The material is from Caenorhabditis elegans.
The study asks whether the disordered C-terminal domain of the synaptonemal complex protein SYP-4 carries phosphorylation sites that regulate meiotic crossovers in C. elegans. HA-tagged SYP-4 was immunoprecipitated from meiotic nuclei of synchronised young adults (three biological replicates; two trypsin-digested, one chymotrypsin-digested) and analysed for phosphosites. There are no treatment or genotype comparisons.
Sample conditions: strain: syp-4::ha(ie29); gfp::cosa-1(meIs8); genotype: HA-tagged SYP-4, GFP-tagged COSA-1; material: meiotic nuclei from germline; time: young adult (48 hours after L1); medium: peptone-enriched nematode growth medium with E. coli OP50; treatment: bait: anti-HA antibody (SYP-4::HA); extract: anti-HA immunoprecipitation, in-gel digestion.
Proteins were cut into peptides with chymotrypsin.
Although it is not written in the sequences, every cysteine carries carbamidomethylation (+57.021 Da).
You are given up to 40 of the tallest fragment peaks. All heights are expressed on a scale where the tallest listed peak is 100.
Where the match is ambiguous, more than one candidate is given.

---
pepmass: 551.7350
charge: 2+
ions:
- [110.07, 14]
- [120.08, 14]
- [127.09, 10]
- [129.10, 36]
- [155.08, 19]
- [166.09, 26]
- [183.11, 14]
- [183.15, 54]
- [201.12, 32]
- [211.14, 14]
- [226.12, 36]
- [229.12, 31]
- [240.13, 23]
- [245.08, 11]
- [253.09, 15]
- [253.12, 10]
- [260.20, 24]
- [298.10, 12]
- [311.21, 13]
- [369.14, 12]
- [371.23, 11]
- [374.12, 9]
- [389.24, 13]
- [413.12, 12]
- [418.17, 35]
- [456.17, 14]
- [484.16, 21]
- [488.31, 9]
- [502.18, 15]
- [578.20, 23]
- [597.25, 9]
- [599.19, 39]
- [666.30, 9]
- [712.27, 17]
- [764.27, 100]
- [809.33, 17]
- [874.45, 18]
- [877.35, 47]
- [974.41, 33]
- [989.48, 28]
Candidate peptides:
  AGPLGECHDF, 99%
Mods: only the fixed ones
Calculated monoisotopic mass: 1101.4549 Da
Precursor mass error: +0.5 ppm
Cleavages seen: 6 of 9
Protein match: Peroxisomal catalase 1 (ctl-2, Q27487)
Species: Caenorhabditis elegans
Neutral mass: 1101.455 Da
Order taken from the database: A1-G2, G5-E6, H8-D9
Peak assignments: y1+ at 166.09, y3+ at 418.17, y4+ at 578.20, y6+ at 764.27, y7+ at 877.35, y8+ at 974.41, b3+ at 226.12, int. CHD at 413.12, int. GECH at 484.16, Imm-H at 110.07, Imm-F at 120.08